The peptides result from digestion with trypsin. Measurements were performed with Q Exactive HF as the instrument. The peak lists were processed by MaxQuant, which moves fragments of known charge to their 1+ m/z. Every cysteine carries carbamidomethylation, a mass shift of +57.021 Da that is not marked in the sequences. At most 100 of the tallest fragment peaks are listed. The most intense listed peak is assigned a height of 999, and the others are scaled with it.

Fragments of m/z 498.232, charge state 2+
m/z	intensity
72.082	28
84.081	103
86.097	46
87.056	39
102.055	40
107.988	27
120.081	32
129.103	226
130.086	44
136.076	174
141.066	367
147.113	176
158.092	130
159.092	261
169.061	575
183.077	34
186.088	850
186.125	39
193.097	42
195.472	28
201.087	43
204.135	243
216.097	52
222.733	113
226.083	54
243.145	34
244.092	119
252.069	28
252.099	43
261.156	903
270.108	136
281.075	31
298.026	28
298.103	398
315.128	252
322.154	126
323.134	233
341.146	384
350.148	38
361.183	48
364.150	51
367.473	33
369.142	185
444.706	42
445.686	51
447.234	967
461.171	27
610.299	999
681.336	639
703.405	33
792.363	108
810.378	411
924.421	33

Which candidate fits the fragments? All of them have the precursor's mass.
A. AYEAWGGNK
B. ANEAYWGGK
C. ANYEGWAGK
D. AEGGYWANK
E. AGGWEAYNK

B. The b and y ions that match come to 4 for A, 10 for B, 5 for C, 6 for D and 5 for E.

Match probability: 0.99
Annotation: 147.113 y1 +K, 204.135 y2 +G, 261.156 y3 +G, 447.234 y4 +W, 610.299 y5 +Y, 681.336 y6 +A, 810.378 y7 +E, 924.421 y8 +N, 186.088 b2 +AN, 315.128 b3 +E, 129.103 y1-H2O, 130.086 y1-NH3, 186.125 y2-H2O, 243.145 y3-H2O, 792.363 y7-H2O, 169.061 b2-NH3, 298.103 b3-NH3, 369.142 b4-NH3, 158.092 a2, 183.077 int EA-H2O, 201.087 int EA, 216.097 int NE-CO, 226.083 int NE-H2O, 244.092 int NE, 322.154 int YW-CO, 350.148 int YW, 364.150 int EAY, 84.081 imm. K-NH3, 87.056 imm. N, 102.055 imm. E, 136.076 imm. Y, 159.092 imm. W